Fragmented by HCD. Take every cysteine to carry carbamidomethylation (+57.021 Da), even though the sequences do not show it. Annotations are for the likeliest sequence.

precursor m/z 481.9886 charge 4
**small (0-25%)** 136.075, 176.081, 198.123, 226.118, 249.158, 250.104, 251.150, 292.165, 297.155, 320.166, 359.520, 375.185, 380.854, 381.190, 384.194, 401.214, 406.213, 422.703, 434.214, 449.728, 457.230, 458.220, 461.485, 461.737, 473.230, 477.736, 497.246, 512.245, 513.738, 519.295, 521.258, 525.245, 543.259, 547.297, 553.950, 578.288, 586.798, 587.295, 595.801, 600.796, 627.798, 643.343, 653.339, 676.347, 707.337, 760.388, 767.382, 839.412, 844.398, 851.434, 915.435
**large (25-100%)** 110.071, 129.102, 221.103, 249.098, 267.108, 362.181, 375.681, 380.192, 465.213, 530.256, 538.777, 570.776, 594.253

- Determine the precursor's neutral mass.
  Applying (m/z − 1.00728) × 4 yields 1923.925 Da.

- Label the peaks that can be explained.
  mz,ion
110.071,imm. H
129.102,y1-H2O
136.075,imm. Y
198.123,PQ-CO internal
226.118,PQ internal
249.098,b2-H2O
251.150,HL internal
267.108,b2
292.165,YK internal
297.155,PQA internal
362.181,b3-H2O
380.192,b3
380.854,y10(3+)
381.190,y10(3+) iso1
384.194,b6-H2O(2+)
401.214,y4-CH4SO
422.703,y7(2+)
434.214,PQAH internal
449.728,y15(4+)
458.220,y8(2+)
465.213,y4
477.736,p-NH3(4+)
497.246,b8-NH3(2+)
513.738,y9-NH3(2+)
519.295,LYKN internal
525.245,b4-H2O
530.256,y5-CH4SO
538.777,y10-CH4SO(2+)
543.259,b4
547.297,PQAHI internal
570.776,y10(2+)
594.253,y5
595.801,y11-CH4SO(2+)
600.796,b10-H2O(2+)
627.798,y11(2+)
643.343,y6-CH4SO
653.339,b5-H2O
707.337,y6
767.382,b6-H2O
844.398,y7
851.434,y8-CH4SO
915.435,y8

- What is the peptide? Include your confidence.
  EHLYKNPQAHIEGNM[Oxidation]K, very high, 99%